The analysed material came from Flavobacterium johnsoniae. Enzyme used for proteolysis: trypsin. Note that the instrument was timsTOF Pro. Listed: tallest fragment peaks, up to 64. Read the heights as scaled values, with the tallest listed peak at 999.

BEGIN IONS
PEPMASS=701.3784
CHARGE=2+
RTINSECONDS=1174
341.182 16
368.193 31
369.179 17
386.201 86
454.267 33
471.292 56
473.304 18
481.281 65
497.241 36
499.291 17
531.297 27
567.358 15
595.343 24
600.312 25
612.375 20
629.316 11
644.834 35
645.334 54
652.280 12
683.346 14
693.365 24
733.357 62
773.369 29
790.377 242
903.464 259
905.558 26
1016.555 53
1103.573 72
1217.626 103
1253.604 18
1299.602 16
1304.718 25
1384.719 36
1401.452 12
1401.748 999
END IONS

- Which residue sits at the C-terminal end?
  That is arginine (R).

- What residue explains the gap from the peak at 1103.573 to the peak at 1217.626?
  The distance between the peaks is 114.053, which fits the residue mass of asparagine (N), 114.043.

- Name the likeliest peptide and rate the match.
  IANSLLGSDNNKR (confidence 0.99)

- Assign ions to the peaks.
  368.193 = b4-H2O+; 369.179 = b4-NH3+; 386.201 = b4+; 471.292 = a5+; 481.281 = b5-H2O+; 499.291 = b5+; 531.297 = y4+; 595.343 = b6-NH3+; 600.312 = y11-H2O++; 612.375 = b6+; 644.834 = y12++; 645.334 = y12++ iso1; 733.357 = y6+; 773.369 = y7-NH3+; 790.377 = y7+; 903.464 = y8+; 1016.555 = y9+; 1103.573 = y10+; 1217.626 = y11+; 1401.748 = precursor+

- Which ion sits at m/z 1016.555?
  Assignment for m/z 1016.555: y9+, i.e. the last 9 residues (LLGSDNNKR), charge 1+.

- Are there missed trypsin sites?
  No cut occurred after K12, so the count is 1.

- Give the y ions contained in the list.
  y4, y6, y7, y8, y9, y10, y11 and y12.

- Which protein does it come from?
  Mis12-Mtw1 protein family (SAMN05444388_103101, A0A1M5KJC9), residues 62 to 74; the same sequence is also encoded elsewhere (other genes: 1).